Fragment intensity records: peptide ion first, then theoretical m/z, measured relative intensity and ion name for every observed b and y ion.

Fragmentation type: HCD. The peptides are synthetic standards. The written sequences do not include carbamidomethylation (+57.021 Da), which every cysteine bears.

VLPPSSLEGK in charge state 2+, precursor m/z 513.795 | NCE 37
147.11 / 10 = y1
204.13 / 25 = y2
213.16 / 16 = b2
333.18 / 7 = y3
359.19 / 44 = y7++
407.72 / 100 = y8++
446.26 / 5 = y4
533.29 / 9 = y5
620.33 / 20 = y6
717.38 / 94 = y7
814.43 / 63 = y8

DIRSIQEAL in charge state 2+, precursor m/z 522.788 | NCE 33
132.10 / 49 = y1
203.14 / 29 = y2
229.12 / 4 = b2
293.17 / 1 = b5++
332.18 / 1 = y3
357.20 / 11 = b6++
385.22 / 7 = b3
421.72 / 11 = b7++
472.25 / 8 = b4
585.34 / 41 = b5
713.39 / 59 = b6
816.46 / 6 = y7
842.44 / 100 = b7
913.47 / 35 = b8

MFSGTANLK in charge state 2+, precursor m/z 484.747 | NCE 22
147.11 / 1 = y1
279.12 / 35 = b2
366.15 / 5 = b3
374.24 / 1 = y3
419.23 / 5 = y8++
445.28 / 2 = y4
546.32 / 2 = y5
603.35 / 12 = y6
690.38 / 100 = y7
837.45 / 27 = y8

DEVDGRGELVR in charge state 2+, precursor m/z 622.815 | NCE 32
175.12 / 36 = y1
245.08 / 19 = b2
274.19 / 2 = y2
344.15 / 3 = b3
387.27 / 7 = y3
393.73 / 100 = y7++
429.68 / 2 = b8++
451.25 / 20 = y8++
500.78 / 19 = y9++
565.30 / 52 = y10++
573.34 / 7 = y5
672.29 / 2 = b6
858.36 / 7 = b8
971.44 / 8 = b9
1070.51 / 11 = b10

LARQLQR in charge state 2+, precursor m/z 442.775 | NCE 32
175.12 / 100 = y1
185.13 / 10 = b2
303.18 / 19 = y2
341.23 / 25 = b3
350.71 / 9 = y5++
386.23 / 8 = y6++
416.26 / 18 = y3
469.29 / 10 = b4
544.32 / 26 = y4
582.37 / 26 = b5
710.43 / 49 = b6

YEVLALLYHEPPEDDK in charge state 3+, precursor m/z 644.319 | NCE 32
147.11 / 17 = y1
262.14 / 29 = y2
293.11 / 100 = b2
377.17 / 10 = y3
392.18 / 17 = b3
483.71 / 8 = y8++
505.27 / 4 = b4
506.21 / 2 = y4
565.24 / 9 = y9++
576.30 / 1 = b5
603.26 / 10 = y5
621.79 / 8 = y10++
678.33 / 13 = y11++
689.39 / 2 = b6
700.31 / 81 = y6
713.85 / 22 = y12++
770.39 / 20 = y13++
819.92 / 22 = y14++
829.36 / 11 = y7
835.41 / 5 = b14++
884.44 / 7 = y15++
966.42 / 16 = y8
1129.48 / 15 = y9
1242.56 / 7 = y10
1355.65 / 2 = y11
1426.68 / 3 = y12

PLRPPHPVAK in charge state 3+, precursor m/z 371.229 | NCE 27
147.11 / 27 = y1
207.64 / 62 = y4++
211.14 / 4 = b2
218.15 / 55 = y2
232.65 / 15 = b4++
281.18 / 13 = b5++
317.22 / 16 = y3
349.71 / 87 = b6++
367.25 / 15 = b3
373.22 / 5 = y7++
398.23 / 24 = b7++
414.27 / 100 = y4
447.77 / 35 = b8++
451.27 / 20 = y8++
464.30 / 7 = b4
483.29 / 20 = b9++
507.81 / 65 = y9++
698.41 / 75 = b6
745.44 / 7 = y7

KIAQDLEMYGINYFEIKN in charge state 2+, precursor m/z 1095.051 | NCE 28
133.06 / 6 = y1
242.19 / 53 = b2
261.16 / 100 = y2
313.22 / 13 = b3
374.24 / 46 = y3
441.28 / 10 = b4
503.28 / 32 = y4
556.31 / 37 = b5
575.28 / 4 = b10++
631.83 / 12 = b11++
650.35 / 31 = y5
669.39 / 19 = b6
688.85 / 26 = b12++
770.38 / 54 = b13++
798.44 / 44 = b7
813.41 / 18 = y6
843.91 / 7 = b14++
908.43 / 24 = b15++
927.46 / 34 = y7
929.48 / 43 = b8
964.98 / 4 = b16++
974.46 / 4 = y16++
1029.02 / 13 = b17++
1040.54 / 7 = y8
1092.54 / 54 = b9
1097.56 / 41 = y9
1149.56 / 24 = b10
1260.63 / 29 = y10
1262.64 / 32 = b11
1376.69 / 19 = b12
1391.67 / 19 = y11
1520.71 / 6 = y12

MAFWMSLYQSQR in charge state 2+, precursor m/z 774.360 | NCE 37
175.12 / 24 = y1
203.08 / 54 = b2
303.18 / 7 = y2
350.15 / 33 = b3
390.21 / 18 = y3
518.27 / 17 = y4
536.23 / 3 = b4
681.33 / 40 = y5
794.42 / 23 = y6
881.45 / 100 = y7
1012.49 / 92 = y8
1198.57 / 44 = y9
1345.64 / 10 = y10

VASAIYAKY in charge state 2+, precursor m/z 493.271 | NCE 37
171.11 / 90 = b2
182.08 / 11 = y1
258.14 / 18 = b3
310.18 / 100 = y2
329.18 / 6 = b4
381.21 / 54 = y3
442.27 / 1 = b5
544.28 / 49 = y4
657.36 / 16 = y5
728.40 / 8 = y6
815.43 / 15 = y7
886.47 / 12 = y8

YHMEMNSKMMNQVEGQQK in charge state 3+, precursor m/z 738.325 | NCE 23
147.11 / 1 = y1
275.17 / 3 = y2
301.13 / 58 = b2
432.17 / 13 = b3
460.25 / 10 = y4
576.74 / 4 = b9++
589.29 / 11 = y5
642.26 / 4 = b10++
688.36 / 8 = y6
699.28 / 3 = b11++
704.34 / 1 = y12++
761.36 / 3 = y13++
763.31 / 8 = b12++
806.30 / 1 = b6
812.84 / 7 = b13++
816.42 / 3 = y7
826.88 / 10 = y14++
877.36 / 4 = b14++
891.40 / 20 = y15++
930.46 / 7 = y8
956.92 / 100 = y16++
969.90 / 4 = b16++
1025.45 / 1 = y17++
1033.93 / 3 = b17++
1061.50 / 4 = y9
1192.54 / 4 = y10

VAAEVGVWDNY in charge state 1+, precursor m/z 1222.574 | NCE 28
171.11 / 2 = b2
242.15 / 5 = b3
296.12 / 11 = y2
371.19 / 40 = b4
411.15 / 6 = y3
470.26 / 18 = b5
527.28 / 100 = b6
597.23 / 29 = y4
626.35 / 48 = b7
696.30 / 4 = y5
753.32 / 8 = y6
812.43 / 20 = b8
852.39 / 13 = y7
927.46 / 8 = b9
981.43 / 2 = y8
1041.50 / 6 = b10
1052.47 / 2 = y9